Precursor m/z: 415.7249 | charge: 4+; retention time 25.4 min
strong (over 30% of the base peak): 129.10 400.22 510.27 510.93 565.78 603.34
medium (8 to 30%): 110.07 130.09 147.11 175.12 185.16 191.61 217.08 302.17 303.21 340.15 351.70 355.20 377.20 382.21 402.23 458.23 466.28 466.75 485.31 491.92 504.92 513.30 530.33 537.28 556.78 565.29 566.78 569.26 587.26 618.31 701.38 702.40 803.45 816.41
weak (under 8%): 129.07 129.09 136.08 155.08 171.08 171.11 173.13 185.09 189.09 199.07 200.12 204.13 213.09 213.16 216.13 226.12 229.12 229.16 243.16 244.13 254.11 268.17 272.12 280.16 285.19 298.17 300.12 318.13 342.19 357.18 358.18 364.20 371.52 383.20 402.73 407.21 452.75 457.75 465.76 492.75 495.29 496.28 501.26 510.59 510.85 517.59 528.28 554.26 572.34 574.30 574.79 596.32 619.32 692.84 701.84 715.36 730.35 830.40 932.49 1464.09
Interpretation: KSPSLQSETVHYKR, 0.99
Modified residues: none | Molecular formula: C72H118N22O23 | Source protein: E3 ubiquitin-protein ligase MGRN1 (MGRN1, O60291) | Species: Homo sapiens
Matched peaks: y1 at 175.12; y2 at 303.21; y3 at 466.28; y4 at 603.34; y4++ at 302.17; y5 at 702.40; y5++ at 351.70; y6 at 803.45; y6++ at 402.23; y7 at 932.49; y7++ at 466.75; y8++ at 510.27; y9++ at 574.30; y9+++ at 383.20; b2 at 216.13; b4 at 400.22; b5 at 513.30; y7-H2O++ at 457.75; y8-H2O++ at 501.26; y9-H2O++ at 565.29; y9-NH3++ at 565.78; b4-H2O at 382.21; b4-H2O++ at 191.61; b5-H2O at 495.29; b5-NH3 at 496.28; a3 at 285.19; a5 at 485.31; int. SP at 185.09; int. SE-CO at 189.09; int. SE-H2O at 199.07; int. SE at 217.08; int. SPS-H2O at 254.11; int. SPS at 272.12; int. PSL-H2O at 280.16; int. PSL at 298.17; int. SET-H2O at 300.12; int. SET at 318.13; int. LQSE at 458.23; imm H at 110.07; imm Y at 136.08

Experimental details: Material from Homo sapiens was analysed. Fragmentation type: HCD.